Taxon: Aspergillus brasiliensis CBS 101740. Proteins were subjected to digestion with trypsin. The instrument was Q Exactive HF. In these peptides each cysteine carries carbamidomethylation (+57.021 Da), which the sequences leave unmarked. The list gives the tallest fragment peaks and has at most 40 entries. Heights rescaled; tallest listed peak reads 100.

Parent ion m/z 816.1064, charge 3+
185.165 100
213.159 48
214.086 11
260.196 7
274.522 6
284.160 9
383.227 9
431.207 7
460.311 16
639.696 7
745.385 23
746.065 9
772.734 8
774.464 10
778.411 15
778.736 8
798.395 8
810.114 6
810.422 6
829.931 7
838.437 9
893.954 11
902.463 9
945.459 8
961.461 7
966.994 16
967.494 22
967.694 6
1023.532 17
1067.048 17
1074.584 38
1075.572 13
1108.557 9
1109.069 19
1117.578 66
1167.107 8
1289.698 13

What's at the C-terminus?
Lysine [K].

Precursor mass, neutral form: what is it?
Neutral mass = 3 × (m/z − 1.00728) = 2445.297 Da.

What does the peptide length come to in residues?
22 residues.

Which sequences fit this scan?
IVTSIEQKEESKGNESQVSLIK [0.99]

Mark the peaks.
m/z 185.165: a2
m/z 213.159: b2
m/z 260.196: y2
m/z 383.227: b4-H2O
m/z 460.311: y4
m/z 745.385: y20+++
m/z 774.464: y7
m/z 778.411: y21+++
m/z 810.422: parent-NH3+++
m/z 829.931: y15-NH3++
m/z 838.437: y15++
m/z 893.954: y16-NH3++
m/z 902.463: y16++
m/z 966.994: y17++
m/z 967.494: y17++ 13C
m/z 1023.532: y18++
m/z 1067.048: y19++
m/z 1074.584: y10
m/z 1108.557: y20-H2O++
m/z 1109.069: y20-NH3++
m/z 1117.578: y20++
m/z 1167.107: y21++
m/z 1289.698: y12